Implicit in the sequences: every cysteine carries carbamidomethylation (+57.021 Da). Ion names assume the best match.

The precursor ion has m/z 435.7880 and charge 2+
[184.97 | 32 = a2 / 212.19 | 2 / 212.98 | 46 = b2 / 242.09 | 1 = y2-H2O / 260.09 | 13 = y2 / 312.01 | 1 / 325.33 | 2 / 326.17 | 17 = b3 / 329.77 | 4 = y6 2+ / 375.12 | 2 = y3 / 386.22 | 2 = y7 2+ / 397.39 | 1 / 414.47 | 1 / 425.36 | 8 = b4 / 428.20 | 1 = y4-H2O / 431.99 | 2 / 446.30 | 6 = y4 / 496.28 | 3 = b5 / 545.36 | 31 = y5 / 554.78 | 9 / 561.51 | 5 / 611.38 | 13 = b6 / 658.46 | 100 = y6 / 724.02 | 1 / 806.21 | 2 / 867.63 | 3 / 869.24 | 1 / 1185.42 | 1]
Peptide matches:
1) VLIVADIK | almost certain
Bond coverage: 6 of 7; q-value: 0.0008; Protein: Electron transfer flavoprotein subunit alpha (BamP, A0A975BSN3); Protein positions: 4-11; Precursor neutral mass: 869.561 Da

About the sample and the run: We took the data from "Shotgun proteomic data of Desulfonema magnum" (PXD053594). Sample: Desulfonema magnum str. Montpellier. Experimental condition: material: cells; medium: benzoate; extract: whole-cell lysate, in-solution tryptic digest (shotgun). The digest was prepared with trypsin. Analysis was carried out on Bruker Daltonics amaZon series. Expect fragment mass errors of up to 0.5 m/z.